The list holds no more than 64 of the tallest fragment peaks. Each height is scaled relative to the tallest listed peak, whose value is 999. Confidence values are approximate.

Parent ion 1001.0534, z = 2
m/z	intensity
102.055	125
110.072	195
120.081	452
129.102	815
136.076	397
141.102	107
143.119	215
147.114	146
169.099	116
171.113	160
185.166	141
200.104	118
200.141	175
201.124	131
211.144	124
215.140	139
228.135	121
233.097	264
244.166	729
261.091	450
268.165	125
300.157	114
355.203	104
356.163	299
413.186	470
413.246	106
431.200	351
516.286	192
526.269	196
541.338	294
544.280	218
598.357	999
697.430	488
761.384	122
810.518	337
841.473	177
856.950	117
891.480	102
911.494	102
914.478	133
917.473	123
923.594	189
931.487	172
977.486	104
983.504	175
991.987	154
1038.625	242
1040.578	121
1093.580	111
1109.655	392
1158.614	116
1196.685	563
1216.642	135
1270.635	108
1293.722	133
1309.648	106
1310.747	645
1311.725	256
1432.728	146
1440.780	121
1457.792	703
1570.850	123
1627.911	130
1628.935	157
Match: EMLGLFNSADLIVGPTVPK 90%
Mods: none; Error: +13.5 ppm; Explained intensity: 69%; Protein's organism: Methanococcus maripaludis; Stretches of unproven order: E1-M2, P15-V17
Interpreted peaks: 147.11 is y1+ +K, 244.17 is y2+ +P, 541.34 is y5+ +PTV, 598.36 is y6+ +G, 697.43 is y7+ +V, 810.52 is y8+ +I, 923.59 is y9+ +L, 1038.63 is y10+ +D, 1109.66 is y11+ +A, 1196.69 is y12+ +S, 1310.75 is y13+ +N, 1457.79 is y14+ +F, 1627.91 is y16+ +GL, 261.09 is b2+ +EM, 431.20 is b4+ +LG, 544.28 is b5+ +L, 129.10 is y1-H2O+, 1293.72 is y13-NH3+, 1440.78 is y14-NH3+, 356.16 is b3-H2O+, 413.19 is b4-H2O+, 526.27 is b5-H2O+, 102.06 is a1+, 233.10 is a2+, 516.29 is a5+, 143.12 is LG-CO internal, 171.11 is LG internal, 201.12 is TV internal, 300.16 is ADL internal, 120.08 is immonium F

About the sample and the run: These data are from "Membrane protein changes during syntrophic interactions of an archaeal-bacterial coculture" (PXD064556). Organisms in this study: Nitratidesulfovibrio vulgaris str. Hildenborough and Methanococcus maripaludis S2. Recorded for this sample: treatment: monoculture; material: whole cells; medium: CCMA medium, anaerobic, 37 °C; time: stationary phase. Cleaved with trypsin. MS2 spectra: HCD, acquired on Orbitrap Exploris 480.